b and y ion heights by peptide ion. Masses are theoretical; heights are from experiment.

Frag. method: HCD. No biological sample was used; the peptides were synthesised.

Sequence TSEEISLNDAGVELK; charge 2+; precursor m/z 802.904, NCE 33
Masse 147.113 Int. 0.209 <y1>
Masse 189.087 Int. 0.260 <b2>
Masse 260.197 Int. 0.179 <y2>
Masse 318.130 Int. 0.237 <b3>
Masse 389.239 Int. 0.202 <y3>
Masse 447.172 Int. 0.467 <b4>
Masse 488.308 Int. 0.058 <y4>
Masse 545.329 Int. 0.184 <y5>
Masse 560.256 Int. 0.043 <b5>
Masse 616.366 Int. 0.249 <y6>
Masse 647.288 Int. 0.028 <b6>
Masse 731.393 Int. 0.141 <y7>
Masse 845.436 Int. 0.397 <y8>
Masse 958.520 Int. 0.341 <y9>
Masse 1045.552 Int. 1.000 <y10>
Masse 1158.636 Int. 0.337 <y11>
Masse 1287.679 Int. 0.131 <y12>
Masse 1416.722 Int. 0.051 <y13>

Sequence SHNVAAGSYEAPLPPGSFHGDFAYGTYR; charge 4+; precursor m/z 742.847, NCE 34
Masse 175.119 Int. 0.063 <y1>
Masse 225.098 Int. 0.062 <b2>
Masse 330.161 Int. 0.014 <y5 2+>
Masse 338.182 Int. 0.007 <y2>
Masse 339.141 Int. 0.046 <b3>
Masse 362.672 Int. 0.012 <b8 2+>
Masse 438.210 Int. 0.072 <b4>
Masse 439.214 Int. 0.015 <y7 2+>
Masse 444.204 Int. 0.011 <b9 2+>
Masse 496.251 Int. 0.038 <y4>
Masse 508.725 Int. 0.018 <b10 2+>
Masse 509.247 Int. 0.063 <b5>
Masse 557.923 Int. 0.058 <y15 3+>
Masse 580.284 Int. 0.071 <b6>
Masse 592.770 Int. 0.009 <b12 2+>
Masse 593.767 Int. 0.036 <y10 2+>
Masse 637.305 Int. 0.042 <b7>
Masse 659.315 Int. 0.043 <y5>
Masse 667.302 Int. 0.008 <y11 2+>
Masse 724.337 Int. 0.154 <b8>
Masse 730.352 Int. 0.024 <y6>
Masse 739.328 Int. 0.044 <y13 2+>
Masse 787.855 Int. 0.207 <y14 2+>
Masse 836.381 Int. 1.000 <y15 2+>
Masse 877.415 Int. 0.081 <y25 3+>
Masse 877.420 Int. 0.081 <y7>
Masse 887.401 Int. 0.069 <b9>
Masse 892.923 Int. 0.020 <y16 2+>
Masse 941.450 Int. 0.054 <y17 2+>
Masse 976.968 Int. 0.015 <y18 2+>
Masse 992.447 Int. 0.021 <y8>
Masse 1016.443 Int. 0.070 <b10>
Masse 1049.469 Int. 0.105 <y9>
Masse 1087.480 Int. 0.082 <b11>
Masse 1186.528 Int. 0.071 <y10>
Masse 1297.617 Int. 0.008 <b13>
Masse 1333.596 Int. 0.018 <y11>
Masse 1420.628 Int. 0.007 <y12>
Masse 1477.650 Int. 0.030 <y13>
Masse 1574.702 Int. 0.074 <y14>
Masse 1671.755 Int. 0.025 <y15>

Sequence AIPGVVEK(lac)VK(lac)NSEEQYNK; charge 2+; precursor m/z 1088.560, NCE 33
Masse 147.113 Int. 0.349 <y1>
Masse 261.156 Int. 0.350 <y2>
Masse 282.181 Int. 0.105 <b3>
Masse 424.219 Int. 0.310 <y3>
Masse 552.278 Int. 0.190 <y4>
Masse 681.320 Int. 0.268 <y5>
Masse 810.363 Int. 0.155 <y6>
Masse 897.395 Int. 0.297 <y7>
Masse 996.500 Int. 0.705 <y16 2+>
Masse 1011.438 Int. 0.501 <y8>
Masse 1211.554 Int. 1.000 <y9>
Masse 1310.622 Int. 0.578 <y10>
Masse 1510.738 Int. 0.452 <y11>
Masse 1639.781 Int. 0.368 <y12>
Masse 1738.849 Int. 0.303 <y13>

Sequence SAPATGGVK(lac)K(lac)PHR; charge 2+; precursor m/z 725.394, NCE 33
Masse 159.076 Int. 0.075 <b2>
Masse 175.119 Int. 0.207 <y1>
Masse 256.129 Int. 0.137 <b3>
Masse 312.178 Int. 0.051 <y2>
Masse 327.166 Int. 0.117 <b4>
Masse 409.231 Int. 0.745 <y3>
Masse 428.214 Int. 0.027 <b5>
Masse 454.769 Int. 0.017 <y6 2+>
Masse 511.791 Int. 0.056 <y8 2+>
Masse 562.315 Int. 0.302 <y9 2+>
Masse 597.833 Int. 0.105 <y10 2+>
Masse 609.347 Int. 0.328 <y4>
Masse 641.325 Int. 0.019 <b8>
Masse 646.359 Int. 1.000 <y11 2+>
Masse 681.878 Int. 0.035 <y12 2+>
Masse 809.463 Int. 0.499 <y5>
Masse 841.441 Int. 0.011 <b9>
Masse 908.531 Int. 0.143 <y6>
Masse 965.553 Int. 0.333 <y7>
Masse 1022.574 Int. 0.951 <y8>
Masse 1041.557 Int. 0.015 <b10>
Masse 1123.622 Int. 0.823 <y9>
Masse 1194.659 Int. 0.365 <y10>
Masse 1275.669 Int. 0.013 <b12>
Masse 1291.712 Int. 0.161 <y11>

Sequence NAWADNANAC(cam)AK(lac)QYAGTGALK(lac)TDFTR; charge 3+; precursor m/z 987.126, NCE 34
Masse 175.119 Int. 0.583 <y1>
Masse 186.087 Int. 0.160 <b2>
Masse 276.167 Int. 0.111 <y2>
Masse 372.167 Int. 0.481 <b3>
Masse 423.235 Int. 0.461 <y3>
Masse 443.204 Int. 0.188 <b4>
Masse 538.262 Int. 0.228 <y4>
Masse 558.231 Int. 0.077 <b5>
Masse 639.310 Int. 0.677 <y5>
Masse 743.311 Int. 0.172 <b7>
Masse 839.426 Int. 0.625 <y6>
Masse 928.391 Int. 0.126 <b9>
Masse 952.510 Int. 0.428 <y7>
Masse 1016.494 Int. 0.214 <y17 2+>
Masse 1023.547 Int. 0.281 <y8>
Masse 1080.568 Int. 0.858 <y9>
Masse 1181.616 Int. 0.261 <y10>
Masse 1238.638 Int. 1.000 <y11>
Masse 1309.675 Int. 0.719 <y12>
Masse 1472.738 Int. 0.447 <y13>
Masse 1600.797 Int. 0.223 <y14>

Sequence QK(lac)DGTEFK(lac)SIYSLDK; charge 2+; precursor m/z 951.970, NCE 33
Masse 147.113 Int. 0.624 <y1>
Masse 262.140 Int. 0.802 <y2>
Masse 329.182 Int. 0.479 <b2>
Masse 375.224 Int. 0.322 <y3>
Masse 462.256 Int. 0.904 <y4>
Masse 625.319 Int. 1.000 <y5>
Masse 738.403 Int. 0.411 <y6>
Masse 825.435 Int. 0.820 <y7>
Masse 1025.551 Int. 0.432 <y8>
Masse 1172.620 Int. 0.569 <y9>
Masse 1301.662 Int. 0.208 <y10>
Masse 1459.731 Int. 0.222 <y12>
Masse 1574.758 Int. 0.182 <y13>

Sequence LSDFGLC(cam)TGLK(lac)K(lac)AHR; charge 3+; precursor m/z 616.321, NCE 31
Masse 175.119 Int. 1.000 <y1>
Masse 201.123 Int. 0.746 <b2>
Masse 312.178 Int. 0.278 <y2>
Masse 316.150 Int. 0.138 <b3>
Masse 383.215 Int. 0.362 <y3>
Masse 392.227 Int. 0.014 <y5 2+>
Masse 463.219 Int. 0.032 <b4>
Masse 477.280 Int. 0.068 <y7 2+>
Masse 520.240 Int. 0.196 <b5>
Masse 527.804 Int. 0.141 <y8 2+>
Masse 583.331 Int. 0.307 <y4>
Masse 632.816 Int. 0.042 <b11 2+>
Masse 783.447 Int. 0.248 <y5>
Masse 793.355 Int. 0.032 <b7>
Masse 896.531 Int. 0.126 <y6>
Masse 951.424 Int. 0.024 <b9>
Masse 953.553 Int. 0.462 <y7>
Masse 1054.600 Int. 0.501 <y8>
Masse 1384.737 Int. 0.110 <y11>

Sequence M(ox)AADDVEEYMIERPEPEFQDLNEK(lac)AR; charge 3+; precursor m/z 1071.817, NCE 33
Masse 175.119 Int. 0.648 <y1>
Masse 219.080 Int. 1.000 <b2>
Masse 290.117 Int. 0.415 <b3>
Masse 405.144 Int. 0.177 <b4>
Masse 446.272 Int. 0.177 <y3>
Masse 520.171 Int. 0.248 <b5>
Masse 802.442 Int. 0.567 <y6>
Masse 900.947 Int. 0.152 <y14 2+>
Masse 1087.531 Int. 0.244 <y17 2+>
Masse 1169.063 Int. 0.257 <y18 2+>
Masse 1233.584 Int. 0.239 <y19 2+>
Masse 1298.105 Int. 0.220 <y20 2+>
Masse 1347.639 Int. 0.311 <y21 2+>
Masse 1418.691 Int. 0.324 <y11>
Masse 1644.786 Int. 0.243 <y13>

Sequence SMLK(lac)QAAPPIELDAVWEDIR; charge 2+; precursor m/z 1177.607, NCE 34
Masse 175.119 Int. 0.072 <y1>
Masse 219.080 Int. 0.068 <b2>
Masse 288.203 Int. 0.300 <y2>
Masse 332.164 Int. 0.054 <b3>
Masse 403.230 Int. 0.039 <y3>
Masse 532.273 Int. 0.070 <y4>
Masse 532.280 Int. 0.070 <b4>
Masse 660.339 Int. 0.028 <b5>
Masse 718.352 Int. 0.066 <y5>
Masse 728.378 Int. 0.017 <y12 2+>
Masse 731.376 Int. 0.053 <b6>
Masse 776.904 Int. 0.124 <y13 2+>
Masse 802.413 Int. 0.026 <b7>
Masse 817.420 Int. 0.035 <y6>
Masse 888.457 Int. 0.231 <y7>
Masse 1003.484 Int. 0.046 <y8>
Masse 1116.568 Int. 0.073 <y9>
Masse 1245.611 Int. 0.065 <y10>
Masse 1455.748 Int. 0.088 <y12>
Masse 1552.801 Int. 1.000 <y13>
Masse 1623.838 Int. 0.158 <y14>
Masse 1694.875 Int. 0.085 <y15>
Masse 1822.933 Int. 0.026 <y16>
Masse 1822.941 Int. 0.026 <b16>

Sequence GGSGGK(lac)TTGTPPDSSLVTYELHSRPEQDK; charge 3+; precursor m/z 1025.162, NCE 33
Masse 115.050 Int. 0.020 <b2>
Masse 147.113 Int. 0.069 <y1>
Masse 259.104 Int. 0.034 <b4>
Masse 316.125 Int. 0.058 <b5>
Masse 516.241 Int. 0.066 <b6>
Masse 555.289 Int. 0.028 <y9 2+>
Masse 616.294 Int. 0.127 <y5>
Masse 617.289 Int. 0.087 <b7>
Masse 701.341 Int. 0.039 <y11 2+>
Masse 772.395 Int. 0.069 <y6>
Masse 775.358 Int. 0.039 <b9>
Masse 859.427 Int. 0.133 <y7>
Masse 876.406 Int. 0.043 <b10>
Masse 944.974 Int. 0.111 <y16 2+>
Masse 996.486 Int. 0.206 <y8>
Masse 1051.013 Int. 0.124 <y18 2+>
Masse 1099.540 Int. 1.000 <y19 2+>
Masse 1109.570 Int. 0.090 <y9>
Masse 1178.574 Int. 0.092 <y21 2+>
Masse 1229.098 Int. 0.066 <y22 2+>
Masse 1229.596 Int. 0.229 <b24 2+>
Masse 1238.612 Int. 0.070 <y10>
Masse 1279.622 Int. 0.114 <y23 2+>
Masse 1401.676 Int. 0.082 <y11>
Masse 1502.723 Int. 0.211 <y12>
Masse 1601.792 Int. 0.098 <y13>
Masse 1714.876 Int. 0.040 <y14>

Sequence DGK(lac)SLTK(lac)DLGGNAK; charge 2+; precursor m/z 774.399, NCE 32
Masse 147.113 Int. 0.143 <y1>
Masse 173.056 Int. 0.048 <b2>
Masse 218.150 Int. 0.123 <y2>
Masse 332.193 Int. 0.086 <y3>
Masse 373.172 Int. 1.000 <b3>
Masse 389.214 Int. 0.138 <y4>
Masse 446.236 Int. 0.468 <y5>
Masse 460.204 Int. 0.210 <b4>
Masse 488.259 Int. 0.025 <y9 2+>
Masse 495.243 Int. 0.010 <b8 2+>
Masse 544.801 Int. 0.005 <y10 2+>
Masse 559.320 Int. 0.356 <y6>
Masse 573.288 Int. 0.062 <b5>
Masse 580.296 Int. 0.007 <b10 2+>
Masse 588.317 Int. 0.004 <y11 2+>
Masse 674.336 Int. 0.381 <b6>
Masse 674.347 Int. 0.381 <y7>
Masse 688.375 Int. 0.019 <y12 2+>
Masse 874.452 Int. 0.326 <b7>
Masse 874.463 Int. 0.326 <y8>
Masse 975.511 Int. 0.686 <y9>
Masse 989.479 Int. 0.030 <b8>
Masse 1088.595 Int. 0.323 <y10>
Masse 1102.563 Int. 0.001 <b9>
Masse 1159.584 Int. 0.021 <b10>
Masse 1175.627 Int. 0.819 <y11>
Masse 1216.606 Int. 0.003 <b11>
Masse 1330.649 Int. 0.009 <b12>
Masse 1375.743 Int. 0.003 <y12>

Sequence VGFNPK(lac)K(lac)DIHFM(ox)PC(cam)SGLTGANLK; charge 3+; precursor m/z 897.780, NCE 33
Masse 147.113 Int. 0.969 <y1>
Masse 157.097 Int. 0.502 <b2>
Masse 260.197 Int. 0.673 <y2>
Masse 304.166 Int. 1.000 <b3>
Masse 374.240 Int. 0.803 <y3>
Masse 418.208 Int. 0.824 <b4>
Masse 445.277 Int. 0.246 <y4>
Masse 502.298 Int. 0.875 <y5>
Masse 515.261 Int. 0.126 <b5>
Masse 515.764 Int. 0.096 <b8 2+>
Masse 603.346 Int. 0.851 <y6>
Masse 714.370 Int. 0.230 <b11 2+>
Masse 715.377 Int. 0.238 <b6>
Masse 716.430 Int. 0.207 <y7>
Masse 773.452 Int. 0.592 <y8>
Masse 860.484 Int. 0.750 <y9>
Masse 1030.520 Int. 0.200 <b8>

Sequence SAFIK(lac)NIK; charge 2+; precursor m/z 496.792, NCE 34
Masse 147.113 Int. 0.361 <y1>
Masse 159.076 Int. 0.341 <b2>
Masse 260.197 Int. 0.103 <y2>
Masse 306.145 Int. 0.180 <b3>
Masse 344.224 Int. 0.043 <y5 2+>
Masse 374.240 Int. 0.287 <y3>
Masse 417.758 Int. 0.125 <y6 2+>
Masse 574.356 Int. 1.000 <y4>
Masse 687.440 Int. 0.695 <y5>
Masse 834.508 Int. 0.536 <y6>
Masse 905.545 Int. 0.022 <y7>